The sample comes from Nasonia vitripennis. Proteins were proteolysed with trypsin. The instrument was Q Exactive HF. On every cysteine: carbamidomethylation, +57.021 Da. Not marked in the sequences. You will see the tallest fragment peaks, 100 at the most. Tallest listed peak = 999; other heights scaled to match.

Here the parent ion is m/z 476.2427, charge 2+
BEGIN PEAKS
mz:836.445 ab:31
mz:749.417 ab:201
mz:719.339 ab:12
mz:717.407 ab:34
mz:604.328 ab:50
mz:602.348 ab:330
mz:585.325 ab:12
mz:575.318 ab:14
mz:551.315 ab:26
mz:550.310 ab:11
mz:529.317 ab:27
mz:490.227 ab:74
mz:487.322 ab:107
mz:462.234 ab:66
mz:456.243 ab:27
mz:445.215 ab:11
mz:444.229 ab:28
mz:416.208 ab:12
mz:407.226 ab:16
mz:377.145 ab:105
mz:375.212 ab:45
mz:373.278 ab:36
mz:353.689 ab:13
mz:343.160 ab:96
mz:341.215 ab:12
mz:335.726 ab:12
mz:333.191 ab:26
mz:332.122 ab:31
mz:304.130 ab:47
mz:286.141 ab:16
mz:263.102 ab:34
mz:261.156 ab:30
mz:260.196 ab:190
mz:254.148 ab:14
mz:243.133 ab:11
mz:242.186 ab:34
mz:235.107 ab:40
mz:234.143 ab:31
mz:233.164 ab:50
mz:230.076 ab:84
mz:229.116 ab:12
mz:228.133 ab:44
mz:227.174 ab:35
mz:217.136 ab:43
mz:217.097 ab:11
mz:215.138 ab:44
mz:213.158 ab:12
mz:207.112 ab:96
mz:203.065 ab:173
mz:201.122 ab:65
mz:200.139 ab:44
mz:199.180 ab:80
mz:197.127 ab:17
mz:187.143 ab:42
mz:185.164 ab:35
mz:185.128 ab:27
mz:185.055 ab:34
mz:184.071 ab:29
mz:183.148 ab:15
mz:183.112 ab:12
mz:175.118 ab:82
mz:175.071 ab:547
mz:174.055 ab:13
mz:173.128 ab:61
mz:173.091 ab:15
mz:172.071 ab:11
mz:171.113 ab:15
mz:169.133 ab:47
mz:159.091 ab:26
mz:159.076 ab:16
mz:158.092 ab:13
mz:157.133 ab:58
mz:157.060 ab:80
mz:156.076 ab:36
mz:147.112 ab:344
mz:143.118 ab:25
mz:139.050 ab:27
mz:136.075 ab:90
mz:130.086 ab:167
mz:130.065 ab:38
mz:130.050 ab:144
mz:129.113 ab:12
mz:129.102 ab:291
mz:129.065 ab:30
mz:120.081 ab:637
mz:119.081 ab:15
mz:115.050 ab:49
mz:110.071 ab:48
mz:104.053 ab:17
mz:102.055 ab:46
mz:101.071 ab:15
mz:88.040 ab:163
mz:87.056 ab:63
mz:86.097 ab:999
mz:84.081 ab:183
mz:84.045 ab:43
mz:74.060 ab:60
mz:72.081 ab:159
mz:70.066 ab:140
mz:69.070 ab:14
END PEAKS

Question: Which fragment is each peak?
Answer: 147.112 is y1, 260.196 is y2, 373.278 is y3, 487.322 is y4, 602.348 is y5, 749.417 is y6, 375.212 is y6^2, 836.445 is y7, 203.065 is b2, 129.102 is y1-H2O, 130.086 is y1-NH3, 242.186 is y2-H2O, 585.325 is y5-NH3, 185.055 is b2-H2O, 332.122 is b3-H2O, 88.040 is a1, 175.071 is a2, 199.180 is internal IL-CO, 200.139 is internal NI-CO, 207.112 is internal SF-CO, 217.097 is internal SF-H2O, 227.174 is internal IL, 228.133 is internal NI, 230.076 is internal DN, 235.107 is internal SF, 263.102 is internal FD, 341.215 is internal NIL, 343.160 is internal DNI, 377.145 is internal FDN, 456.243 is internal DNIL, 490.227 is internal FDNI, 84.081 is K-NH3 immonium, 86.097 is L/I immonium, 87.056 is N immonium, 120.081 is F immonium

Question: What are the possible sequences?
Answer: {"DSFDNILK": "99%"}

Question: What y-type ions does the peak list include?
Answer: y1, y2, y3, y4, y5, y6 and y7.